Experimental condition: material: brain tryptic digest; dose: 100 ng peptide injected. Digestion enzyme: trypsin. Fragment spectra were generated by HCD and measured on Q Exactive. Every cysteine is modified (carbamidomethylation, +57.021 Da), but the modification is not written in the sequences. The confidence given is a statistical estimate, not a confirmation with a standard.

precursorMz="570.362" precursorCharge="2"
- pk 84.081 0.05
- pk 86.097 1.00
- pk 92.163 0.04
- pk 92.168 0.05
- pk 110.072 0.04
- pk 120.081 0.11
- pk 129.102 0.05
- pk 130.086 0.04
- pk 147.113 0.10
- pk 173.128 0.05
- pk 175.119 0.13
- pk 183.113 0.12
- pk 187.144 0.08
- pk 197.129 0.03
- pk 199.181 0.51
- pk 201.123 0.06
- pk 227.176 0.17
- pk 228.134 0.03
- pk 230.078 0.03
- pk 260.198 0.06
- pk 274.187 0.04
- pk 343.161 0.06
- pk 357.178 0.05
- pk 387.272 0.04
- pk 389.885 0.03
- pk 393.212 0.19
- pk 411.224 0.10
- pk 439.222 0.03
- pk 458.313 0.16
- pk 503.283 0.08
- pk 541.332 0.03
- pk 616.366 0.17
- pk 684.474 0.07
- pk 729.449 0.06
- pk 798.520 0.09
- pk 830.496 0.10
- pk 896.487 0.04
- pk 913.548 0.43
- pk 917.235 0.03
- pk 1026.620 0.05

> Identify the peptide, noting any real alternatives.
LLDNLLALVR (99%)

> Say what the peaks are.
immonium L/I	86.097
y1	175.119
a2	199.181
b2	227.176
int. NL	228.134
int. DN	230.078
y2	274.187
int. LDN	343.161
y3	387.272
b4-NH3	439.222
y4	458.313
y6	684.474
y7	798.520
y8	913.548
y9	1026.620